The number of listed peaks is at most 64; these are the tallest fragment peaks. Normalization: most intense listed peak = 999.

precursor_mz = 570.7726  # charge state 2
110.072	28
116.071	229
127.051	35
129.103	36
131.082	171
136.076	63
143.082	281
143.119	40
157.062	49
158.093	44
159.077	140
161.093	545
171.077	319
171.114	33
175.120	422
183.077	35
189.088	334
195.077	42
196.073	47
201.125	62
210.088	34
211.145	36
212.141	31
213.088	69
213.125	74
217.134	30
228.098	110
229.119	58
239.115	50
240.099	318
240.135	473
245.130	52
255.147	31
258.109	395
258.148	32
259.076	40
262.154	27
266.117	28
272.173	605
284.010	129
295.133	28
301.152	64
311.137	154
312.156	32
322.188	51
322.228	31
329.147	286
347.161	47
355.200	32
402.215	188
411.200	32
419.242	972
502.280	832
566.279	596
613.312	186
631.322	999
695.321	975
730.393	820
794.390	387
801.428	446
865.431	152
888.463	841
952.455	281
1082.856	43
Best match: TSSAVEM(+15.99)PFR
Probability correct: 0.99
Next best: nothing close
PTMs: oxidation on M7
Chemical formula: C48H77N13O17S
Calculated mass: 1139.5281 Da
Source protein: Protein lin-9 homolog (LIN9, Q5TKA1)
Protein positions: 47-56
Observed mass: 1139.531 Da
Residues whose order the peaks leave open: T1-S2
Assigned peaks: 131.082 [internal SA-CO] | 143.119 [internal AV-CO] | 158.093 [y1-NH3+] | 159.077 [internal SA] | 161.093 [a2+] | 171.077 [b2-H2O+] | 171.114 [internal AV] | 175.120 [y1+] | 189.088 [b2+] | 201.125 [internal VE-CO] | 217.134 [internal PF-CO] | 229.119 [internal VE] | 240.135 [internal SAV-H2O] | 245.130 [internal PF] | 258.109 [b3-H2O+] | 258.148 [internal SAV] | 322.188 [y2+] | 329.147 [b4-H2O+] | 347.161 [b4+] | 402.215 [y3-NH3+] | 419.242 [y3+] | 502.280 [y4-CH4SO+] | 566.279 [y4+] | 631.322 [y5-CH4SO+] | 695.321 [y5+] | 730.393 [y6-CH4SO+] | 794.390 [y6+] | 801.428 [y7-CH4SO+] | 865.431 [y7+] | 888.463 [y8-CH4SO+] | 952.455 [y8+]

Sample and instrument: This one is from Homo sapiens. Tandem mass spectra were obtained by HCD.